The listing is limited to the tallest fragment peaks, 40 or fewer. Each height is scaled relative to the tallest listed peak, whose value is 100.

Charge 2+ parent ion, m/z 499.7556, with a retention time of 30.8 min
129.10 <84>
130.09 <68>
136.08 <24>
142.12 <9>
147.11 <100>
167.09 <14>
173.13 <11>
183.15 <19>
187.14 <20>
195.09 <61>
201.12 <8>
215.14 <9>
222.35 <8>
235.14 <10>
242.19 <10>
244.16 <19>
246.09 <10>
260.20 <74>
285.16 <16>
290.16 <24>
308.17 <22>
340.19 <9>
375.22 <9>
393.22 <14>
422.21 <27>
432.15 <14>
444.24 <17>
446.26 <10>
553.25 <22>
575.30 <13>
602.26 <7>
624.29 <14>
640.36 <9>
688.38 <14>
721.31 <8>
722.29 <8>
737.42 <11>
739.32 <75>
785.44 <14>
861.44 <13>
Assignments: 147.11 (y1) | 260.20 (y2) | 375.22 (y3) | 446.26 (y4) | 861.44 (y8) | 195.09 (b2) | 308.17 (b3) | 422.21 (b4) | 553.25 (b5) | 624.29 (b6) | 739.32 (b7) | 129.10 (y1-H2O) | 130.09 (y1-NH3) | 242.19 (y2-H2O) | 290.16 (b3-H2O) | 721.31 (b7-H2O) | 722.29 (b7-NH3) | 167.09 (a2) | 246.09 (internal NM) | 285.16 (internal GIN) | 432.15 (internal NMAD)
Sequence: HGINMADIK, probability 0.99
Elemental formula: C42H71N13O13S
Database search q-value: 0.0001
From protein: Meiotic recombination protein DMC1/LIM15 homolog (Dmc1, Q61880)
Residues: 30-38

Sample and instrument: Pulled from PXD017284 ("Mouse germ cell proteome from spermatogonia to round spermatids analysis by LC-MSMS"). Sample species: Mus musculus. Sample conditions: material: male germ cells; fraction: fraction 2. The peptides come from proteins digested with trypsin. The peptide ions were fragmented by HCD; the mass spectrometer was Q Exactive HF.